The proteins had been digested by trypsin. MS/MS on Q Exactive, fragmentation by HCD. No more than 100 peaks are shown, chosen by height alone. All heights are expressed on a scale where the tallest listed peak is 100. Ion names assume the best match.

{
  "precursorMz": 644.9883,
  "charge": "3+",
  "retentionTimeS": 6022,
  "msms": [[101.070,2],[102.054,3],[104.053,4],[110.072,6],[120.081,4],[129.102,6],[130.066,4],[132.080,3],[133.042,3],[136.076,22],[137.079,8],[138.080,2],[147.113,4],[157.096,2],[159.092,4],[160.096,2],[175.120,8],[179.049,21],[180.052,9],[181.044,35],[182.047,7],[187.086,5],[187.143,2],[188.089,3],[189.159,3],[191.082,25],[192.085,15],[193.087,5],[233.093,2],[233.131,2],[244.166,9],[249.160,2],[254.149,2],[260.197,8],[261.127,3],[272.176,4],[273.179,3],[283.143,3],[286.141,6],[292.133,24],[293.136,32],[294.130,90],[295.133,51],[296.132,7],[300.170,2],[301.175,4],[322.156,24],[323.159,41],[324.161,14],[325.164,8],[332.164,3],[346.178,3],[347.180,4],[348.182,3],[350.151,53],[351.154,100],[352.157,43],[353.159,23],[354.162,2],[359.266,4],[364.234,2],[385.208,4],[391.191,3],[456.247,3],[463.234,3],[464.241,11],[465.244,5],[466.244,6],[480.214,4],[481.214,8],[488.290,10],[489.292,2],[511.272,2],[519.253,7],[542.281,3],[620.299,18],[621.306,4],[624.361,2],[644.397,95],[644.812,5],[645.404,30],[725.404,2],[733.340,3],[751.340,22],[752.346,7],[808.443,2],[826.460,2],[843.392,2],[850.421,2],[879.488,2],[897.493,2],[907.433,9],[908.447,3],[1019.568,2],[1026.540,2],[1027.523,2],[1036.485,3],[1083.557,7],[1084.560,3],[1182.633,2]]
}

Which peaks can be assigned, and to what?
175.120 y1, 391.191 y3, 519.253 y4, 620.299 y5, 751.340 y6, 850.421 y7, 907.433 y8, 1036.485 y9, 364.234 b3, 511.272 b4, 624.361 b5, 725.404 b6, 826.460 b7, 897.493 b8, 1026.540 b9, 1083.557 b10, 542.281 b10^2, 1182.633 b11, 733.340 y6-18, 808.443 b7-18, 879.488 b8-18, 101.070 imm. Q, 102.054 imm. E, 104.053 imm. M, 110.072 imm. H, 621.306 y5 isotope, 752.346 y6 isotope, 1084.560 b10 isotope

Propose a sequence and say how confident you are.
LLHM(+15.99)LTTAEGVMTQTDR (prob. 0.99)

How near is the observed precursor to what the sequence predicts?
Error -0.7 ppm vs. calculated m/z 644.9888.

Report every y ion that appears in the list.
y1, y3, y4, y5, y6, y7, y8 and y9.

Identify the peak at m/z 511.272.
mz=511.272; ion=b4; description=the first 4 residues (LLHM), charge 1+

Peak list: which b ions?
b3, b4, b5, b6, b7, b8, b9, b10 and b11.